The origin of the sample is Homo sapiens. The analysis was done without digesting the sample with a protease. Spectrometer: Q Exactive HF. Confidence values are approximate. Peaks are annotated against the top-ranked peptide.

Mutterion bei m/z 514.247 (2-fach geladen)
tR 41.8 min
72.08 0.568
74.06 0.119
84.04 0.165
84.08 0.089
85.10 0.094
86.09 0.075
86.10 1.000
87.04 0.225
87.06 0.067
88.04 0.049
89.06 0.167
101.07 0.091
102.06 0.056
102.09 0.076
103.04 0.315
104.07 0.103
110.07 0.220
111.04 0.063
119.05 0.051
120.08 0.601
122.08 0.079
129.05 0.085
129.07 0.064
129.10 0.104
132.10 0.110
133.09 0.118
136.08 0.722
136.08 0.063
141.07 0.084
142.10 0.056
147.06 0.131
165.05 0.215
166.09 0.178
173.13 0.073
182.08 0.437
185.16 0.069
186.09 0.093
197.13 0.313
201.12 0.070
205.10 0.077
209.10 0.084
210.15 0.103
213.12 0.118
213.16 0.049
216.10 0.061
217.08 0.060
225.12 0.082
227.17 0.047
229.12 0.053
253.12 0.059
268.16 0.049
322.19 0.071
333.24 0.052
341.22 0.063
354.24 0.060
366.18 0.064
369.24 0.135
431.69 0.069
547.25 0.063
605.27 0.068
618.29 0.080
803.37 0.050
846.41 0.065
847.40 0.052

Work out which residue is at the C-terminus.
The residue is tyrosine (Y).

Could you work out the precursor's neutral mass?
1026.479 Da, calculated as (m/z − 1.00728) × 2.

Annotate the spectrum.
86.10	immonium L/I
136.08	immonium Y
182.08	y1
197.13	a2
110.07	immonium H
84.04	a1
101.07	immonium Q
225.12	b2
618.29	b6
322.19	int. AHI
87.06	immonium N
846.41	b8
366.18	int. HID
547.25	y4
847.40	b8 iso1
803.37	y7
268.16	a3
88.04	immonium D

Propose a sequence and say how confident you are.
#1 [Gln->pyro-Glu]-QLANAHIDY - 0.98

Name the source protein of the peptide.
Host cell factor 2 (HCFC2, Q9Y5Z7), residues 747 to 755.

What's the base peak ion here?
m/z 86.10: immonium L/I, the immonium ion of leucine or isoleucine.